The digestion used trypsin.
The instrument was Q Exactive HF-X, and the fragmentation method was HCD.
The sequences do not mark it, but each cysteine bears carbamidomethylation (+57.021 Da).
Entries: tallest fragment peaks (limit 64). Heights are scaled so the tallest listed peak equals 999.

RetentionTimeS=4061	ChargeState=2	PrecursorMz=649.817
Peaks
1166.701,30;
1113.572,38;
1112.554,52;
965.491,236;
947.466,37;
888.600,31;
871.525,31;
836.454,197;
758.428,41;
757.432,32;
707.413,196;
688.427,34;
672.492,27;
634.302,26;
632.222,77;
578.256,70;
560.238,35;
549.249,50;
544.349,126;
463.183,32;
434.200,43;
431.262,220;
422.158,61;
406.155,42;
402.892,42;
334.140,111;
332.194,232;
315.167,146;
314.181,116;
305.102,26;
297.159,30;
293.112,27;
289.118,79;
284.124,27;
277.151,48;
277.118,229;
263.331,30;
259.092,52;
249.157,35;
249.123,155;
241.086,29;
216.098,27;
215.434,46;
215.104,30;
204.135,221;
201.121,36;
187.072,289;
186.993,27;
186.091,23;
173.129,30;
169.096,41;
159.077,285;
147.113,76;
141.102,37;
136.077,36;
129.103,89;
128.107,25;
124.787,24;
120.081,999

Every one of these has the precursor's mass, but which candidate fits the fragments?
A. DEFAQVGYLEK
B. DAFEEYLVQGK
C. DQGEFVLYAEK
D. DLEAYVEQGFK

B: DAFEEYLVQGK. Tally of matched b and y ions: 3 for A, 11 for B, 1 for C and 1 for D.

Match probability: 0.99
Peak identities:
mz,ion
147.113,y1
204.135,y2
332.194,y3
431.262,y4
544.349,y5
707.413,y6
836.454,y7
965.491,y8
187.072,b2
334.140,b3
463.183,b4
129.103,y1-H2O
314.181,y3-H2O
315.167,y3-NH3
159.077,a2
249.123,internal FE-CO
259.092,internal EE
277.118,internal FE
293.112,internal EY
422.158,internal EEY
120.081,imm(F)
136.077,imm(Y)